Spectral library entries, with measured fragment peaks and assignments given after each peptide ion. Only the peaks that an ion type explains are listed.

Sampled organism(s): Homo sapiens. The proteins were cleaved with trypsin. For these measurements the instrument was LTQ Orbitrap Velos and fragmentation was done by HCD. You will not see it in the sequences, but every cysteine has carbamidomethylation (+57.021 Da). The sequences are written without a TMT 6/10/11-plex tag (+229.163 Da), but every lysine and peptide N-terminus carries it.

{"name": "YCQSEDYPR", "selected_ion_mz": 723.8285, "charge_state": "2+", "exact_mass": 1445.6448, "ms2": [[1012.423, 0.291, "b6"], [681.322, 0.149, "b3"], [553.265, 0.149, "b2"], [525.270, 0.126, "a2"], [435.235, 0.532, "y3"], [393.234, 0.156, "b1"], [365.239, 0.135, "a1"], [272.172, 0.204, "y2"], [255.145, 0.389, "y2-NH3"], [230.170, 1.000, "intact tag"], [175.119, 0.399, "y1"], [136.076, 0.300, "imm. Y"], [112.087, 0.143, "imm. R-NH3"]]}
Estimated confidence: 99%

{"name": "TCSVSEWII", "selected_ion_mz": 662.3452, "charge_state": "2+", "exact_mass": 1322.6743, "ms2": [[893.424, 0.479, "b6"], [875.413, 0.131, "b6-H2O"], [865.428, 0.343, "a6"], [764.381, 0.423, "b5"], [746.370, 0.178, "b5-H2O"], [736.386, 0.092, "a5"], [677.349, 0.297, "b4"], [649.354, 0.239, "a4"], [578.281, 0.432, "b3"], [560.270, 0.062, "b3-H2O"], [550.286, 0.127, "a3"], [491.249, 0.147, "b2"], [463.254, 0.053, "a2"], [331.218, 0.118, "b1"], [245.186, 0.049, "y2"], [230.170, 0.346, "intact tag"], [159.092, 1.000, "imm. W"], [102.055, 0.126, "imm. E"]]}
Estimated confidence: 99%